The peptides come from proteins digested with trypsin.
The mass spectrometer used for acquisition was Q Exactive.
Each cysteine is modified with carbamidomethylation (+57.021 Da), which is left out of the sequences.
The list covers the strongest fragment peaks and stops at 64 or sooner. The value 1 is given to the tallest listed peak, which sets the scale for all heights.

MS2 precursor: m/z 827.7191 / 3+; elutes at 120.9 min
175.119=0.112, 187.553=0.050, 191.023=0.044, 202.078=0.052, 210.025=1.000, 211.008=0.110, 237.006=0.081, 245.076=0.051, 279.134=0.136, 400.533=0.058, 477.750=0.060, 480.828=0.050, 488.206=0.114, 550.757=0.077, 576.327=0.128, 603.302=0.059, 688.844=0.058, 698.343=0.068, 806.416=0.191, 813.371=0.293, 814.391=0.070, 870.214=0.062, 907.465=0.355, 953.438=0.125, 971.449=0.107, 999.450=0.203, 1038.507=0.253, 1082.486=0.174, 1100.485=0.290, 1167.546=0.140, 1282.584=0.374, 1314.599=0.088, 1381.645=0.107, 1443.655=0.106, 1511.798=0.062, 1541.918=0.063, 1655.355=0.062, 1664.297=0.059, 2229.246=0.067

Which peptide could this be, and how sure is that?
1. DSERPLDWTVDEMTTECLKR [99%]

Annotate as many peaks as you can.
1282.584 y10, 907.465 y7, 813.371 b7, 1100.485 b9, 1038.507 y8, 999.450 b8, 806.416 y6, 1082.486 b9-H2O, 1167.546 y9, 576.327 y4, 488.206 b4, 175.119 y1, 971.449 a8, 1381.645 y11, 1443.655 b12, 1314.599 b11, 550.757 b9²⁺, 698.343 b6, 245.076 DE internal

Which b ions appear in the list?
b4, b6, b7, b8, b9, b11 and b12.

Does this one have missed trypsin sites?
The peptide has 1, after K19.

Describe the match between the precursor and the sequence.
The expected m/z is 827.7177, making the error +1.7 ppm.